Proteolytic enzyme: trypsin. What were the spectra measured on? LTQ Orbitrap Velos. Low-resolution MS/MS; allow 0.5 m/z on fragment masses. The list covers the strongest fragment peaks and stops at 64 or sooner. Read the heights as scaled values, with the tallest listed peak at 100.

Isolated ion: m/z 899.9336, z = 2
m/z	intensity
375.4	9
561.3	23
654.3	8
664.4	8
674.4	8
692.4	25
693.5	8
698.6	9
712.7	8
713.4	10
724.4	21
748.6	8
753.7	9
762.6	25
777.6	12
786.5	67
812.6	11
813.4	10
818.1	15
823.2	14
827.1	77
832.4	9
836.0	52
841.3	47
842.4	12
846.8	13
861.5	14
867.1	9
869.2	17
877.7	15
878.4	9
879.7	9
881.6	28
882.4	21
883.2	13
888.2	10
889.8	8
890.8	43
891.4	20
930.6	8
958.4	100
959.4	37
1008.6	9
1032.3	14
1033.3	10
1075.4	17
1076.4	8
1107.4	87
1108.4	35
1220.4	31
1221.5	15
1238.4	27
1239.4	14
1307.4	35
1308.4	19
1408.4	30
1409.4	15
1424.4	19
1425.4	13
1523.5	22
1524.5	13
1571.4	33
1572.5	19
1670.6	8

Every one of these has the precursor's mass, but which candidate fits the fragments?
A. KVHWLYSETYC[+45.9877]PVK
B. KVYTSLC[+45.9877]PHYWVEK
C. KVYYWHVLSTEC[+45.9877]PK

B. A count of matched b and y ions gives 9 for A, 23 for B and 8 for C.

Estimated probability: 99%
Peak labels: 724.4: y5; 861.5: y6; 958.4: y7; 1107.4: y8; 1220.4: y9; 1307.4: y10; 654.3: y10(2+); 1408.4: y11; 1571.4: y12; 786.5: y12(2+); 1670.6: y13; 836.0: y13(2+); 692.4: b6; 841.3: b7; 1075.4: b9; 1238.4: b10; 1424.4: b11; 712.7: b11(2+); 1523.5: b12; 674.4: b6-18; 823.2: b7-18; 664.4: a6; 561.3: y4 or b5-18; 827.1: b13(2+) or y13-18(2+); 890.8: precursor-18(2+); 693.5: b6+i; 842.4: b7+i; 959.4: y7+i; 1076.4: b9+i; 1108.4: y8+i; 1221.5: y9+i; 1239.4: b10+i; 1308.4: y10+i; 1409.4: y11+i; 1425.4: b11+i; 1524.5: b12+i; 1572.5: y12+i